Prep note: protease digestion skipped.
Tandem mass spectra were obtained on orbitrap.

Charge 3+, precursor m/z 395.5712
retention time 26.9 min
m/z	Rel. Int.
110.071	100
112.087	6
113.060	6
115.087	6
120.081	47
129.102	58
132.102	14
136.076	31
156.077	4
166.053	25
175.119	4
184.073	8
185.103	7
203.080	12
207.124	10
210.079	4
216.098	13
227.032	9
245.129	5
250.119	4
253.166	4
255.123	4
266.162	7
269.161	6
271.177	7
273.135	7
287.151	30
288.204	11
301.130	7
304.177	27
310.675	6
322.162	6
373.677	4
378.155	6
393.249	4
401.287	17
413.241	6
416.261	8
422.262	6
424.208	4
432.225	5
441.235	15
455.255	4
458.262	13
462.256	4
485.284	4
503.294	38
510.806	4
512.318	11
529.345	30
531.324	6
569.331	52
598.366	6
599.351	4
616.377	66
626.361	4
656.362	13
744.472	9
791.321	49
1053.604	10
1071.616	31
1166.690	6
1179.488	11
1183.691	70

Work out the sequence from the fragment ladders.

A precursor at m/z 395.5712 with charge 3+ means a neutral mass of 1183.692 Da.

Here is the y series, read from the C-terminus and starting from water plus a proton (19.018):
y1 132.102: +113.084 = L/I
y2 288.204: +156.102 = R
y3 401.287: +113.083 = L/I
y4 529.345: +128.058 = Q
y5 616.377: +87.032 = S
y6 744.472: +128.095 = K
From the final y ion to the full peptide (MH+): 440.23 = an unresolved gap

Series: b; read from: N-terminus; start: a proton (1.007):
b2 304.177: +303.170 = a gap, perhaps F + R
b3 441.235: +137.058 = H
b4 569.331: +128.096 = K
b5 656.362: +87.031 = S
b? 1053.604: +397.242 = an unresolved gap
Mass difference, last b ion to MH+ minus H2O: 113.08 = L/I

The steps fix {303.170}HKSQLRL, where a mass stands for residues that they leave open. Any L could be I.

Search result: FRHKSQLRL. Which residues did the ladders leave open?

303.170 = FR (calculated 303.170)
Total: 1183.694 Da calculated, 1183.692 Da from the precursor.

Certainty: very high
Explained peaks: imm. H = 110.071; y5+ = 616.377; b4+ = 569.331; imm. F = 120.081; y4+ = 529.345; b2-NH3+ = 287.151; b2+ = 304.177; y3+ = 401.287; b3+ = 441.235; y1+ = 132.102; b5+ = 656.362; internal SQ = 216.098; y4-NH3+ = 512.318; y2+ = 288.204; b8+ = 1053.604; y6+ = 744.472; y2-NH3+ = 271.177; internal HK = 266.162; internal RHK = 422.262; a3+ = 413.241; imm. R-NH3 = 112.087; y5-H2O+ = 598.366; b3-NH3+ = 424.208; y8-NH3++ = 510.806; y5-NH3+ = 599.351; internal SQLR = 485.284